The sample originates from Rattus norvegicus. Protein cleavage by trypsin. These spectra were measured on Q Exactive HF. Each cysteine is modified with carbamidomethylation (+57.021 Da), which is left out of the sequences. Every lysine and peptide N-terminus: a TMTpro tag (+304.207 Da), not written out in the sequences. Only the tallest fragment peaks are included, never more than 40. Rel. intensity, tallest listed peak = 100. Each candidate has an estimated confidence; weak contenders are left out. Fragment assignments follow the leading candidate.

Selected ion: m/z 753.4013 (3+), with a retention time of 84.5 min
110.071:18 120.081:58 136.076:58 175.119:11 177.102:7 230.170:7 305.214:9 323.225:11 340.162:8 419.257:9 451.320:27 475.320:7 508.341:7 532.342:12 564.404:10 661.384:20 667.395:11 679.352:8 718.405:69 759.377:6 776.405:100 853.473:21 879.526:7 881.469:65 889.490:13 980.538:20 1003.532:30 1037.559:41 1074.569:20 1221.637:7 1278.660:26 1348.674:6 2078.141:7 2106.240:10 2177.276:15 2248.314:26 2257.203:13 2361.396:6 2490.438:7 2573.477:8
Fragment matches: y1 +R at 175.119; y5 at 679.352; y6 +P at 776.405; y7 +L at 889.490; y8 +N at 1003.532; y9 +A at 1074.569; y10 +F at 1221.637; y11 +G at 1278.660; b1 +N at 419.257; b2 +L at 532.342; b3 +E at 661.384; b4 +G at 718.405; b5 +Y at 881.469; b6 +V at 980.538; b7 +G at 1037.559; y6-NH3 at 759.377; a5 at 853.473; internal-PNQ at 340.162; immonium F at 120.081; immonium Y at 136.076; whole tag at 305.214
Leading candidate: NLEGYVGFANLPNQVYR (confidence 99%)
PTMs: only the fixed ones
Elemental formula: C97[13C]7H157N25[15N]2O29
Monoisotopic mass: 2257.1816 Da
Mass error: +0.2 ppm
Matched intensity: 74%
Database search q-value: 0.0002
Neutral mass: 2257.182 Da